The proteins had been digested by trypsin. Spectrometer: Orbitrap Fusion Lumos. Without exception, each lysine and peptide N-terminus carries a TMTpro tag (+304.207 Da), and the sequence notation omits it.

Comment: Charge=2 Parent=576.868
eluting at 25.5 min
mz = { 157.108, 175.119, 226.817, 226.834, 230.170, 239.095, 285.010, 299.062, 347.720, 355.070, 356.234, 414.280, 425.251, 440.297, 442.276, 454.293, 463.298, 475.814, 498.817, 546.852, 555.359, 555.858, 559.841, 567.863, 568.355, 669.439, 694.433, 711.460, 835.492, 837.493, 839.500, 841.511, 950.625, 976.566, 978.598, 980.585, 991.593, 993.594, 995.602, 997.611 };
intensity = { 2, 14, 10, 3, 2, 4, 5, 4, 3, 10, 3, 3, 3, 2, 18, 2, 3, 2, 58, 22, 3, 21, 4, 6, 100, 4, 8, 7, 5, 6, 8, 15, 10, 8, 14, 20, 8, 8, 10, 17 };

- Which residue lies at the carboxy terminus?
  Residue: arginine (R).

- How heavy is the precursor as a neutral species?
  1151.721 Da, from (m/z − 1.00728) × 2.

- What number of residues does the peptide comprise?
  Residue count: 7.

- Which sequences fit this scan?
  #1 HLRPVAR | high

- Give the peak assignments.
  568.36 is precursor-NH3²⁺; 442.28 is b1; 175.12 is y1; 978.60 is b6; 950.63 is a6; 694.43 is b3-NH3; 711.46 is b3; 567.86 is precursor-H2O²⁺; 356.23 is y6²⁺; 425.25 is y4-NH3; 555.36 is b2; 347.72 is y6-NH3²⁺; 414.28 is a1; 454.29 is b5²⁺; 157.11 is y1-H2O

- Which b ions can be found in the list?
  b1, b2, b3, b5 and b6.

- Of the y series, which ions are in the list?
  y1 and y6.

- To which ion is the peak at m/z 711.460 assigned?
  Peak m/z 711.460 -> b3: the first 3 residues (HLR), charge 1+.